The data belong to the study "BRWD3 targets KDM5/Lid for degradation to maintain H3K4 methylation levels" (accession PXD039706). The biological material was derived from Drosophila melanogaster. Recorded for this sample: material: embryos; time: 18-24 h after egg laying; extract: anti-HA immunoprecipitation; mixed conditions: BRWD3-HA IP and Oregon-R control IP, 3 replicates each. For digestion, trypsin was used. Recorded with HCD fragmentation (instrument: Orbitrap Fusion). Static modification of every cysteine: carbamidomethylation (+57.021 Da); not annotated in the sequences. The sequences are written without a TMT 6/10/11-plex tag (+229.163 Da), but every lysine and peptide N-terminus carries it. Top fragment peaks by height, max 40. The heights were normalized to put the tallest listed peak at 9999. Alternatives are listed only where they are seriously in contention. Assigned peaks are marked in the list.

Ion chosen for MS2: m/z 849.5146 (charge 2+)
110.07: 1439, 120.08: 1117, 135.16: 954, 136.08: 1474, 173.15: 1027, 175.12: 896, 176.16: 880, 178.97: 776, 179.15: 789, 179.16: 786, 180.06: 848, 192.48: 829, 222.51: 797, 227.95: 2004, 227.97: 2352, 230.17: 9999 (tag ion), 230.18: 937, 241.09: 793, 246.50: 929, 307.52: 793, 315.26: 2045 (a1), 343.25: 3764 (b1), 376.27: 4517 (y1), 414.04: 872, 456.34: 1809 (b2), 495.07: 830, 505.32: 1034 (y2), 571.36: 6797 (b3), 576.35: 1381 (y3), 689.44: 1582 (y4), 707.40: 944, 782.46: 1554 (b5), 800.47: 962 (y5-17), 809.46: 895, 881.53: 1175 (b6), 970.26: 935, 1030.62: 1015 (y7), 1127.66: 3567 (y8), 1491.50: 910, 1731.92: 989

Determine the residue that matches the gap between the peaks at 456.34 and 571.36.
The spacing comes out at 115.02. That corresponds to aspartate (D), residue mass 115.03.

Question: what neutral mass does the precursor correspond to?
A neutral mass of 1697.015 Da follows from (m/z − 1.00728) × 2.

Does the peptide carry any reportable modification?
Modifications to report: none.

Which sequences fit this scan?
LIDPNVQLAEK (0.99)

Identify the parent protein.
Peroxidasin (Pxn, Q9VZZ4), residues 593 to 603; it is shared, with other genes numbering 1.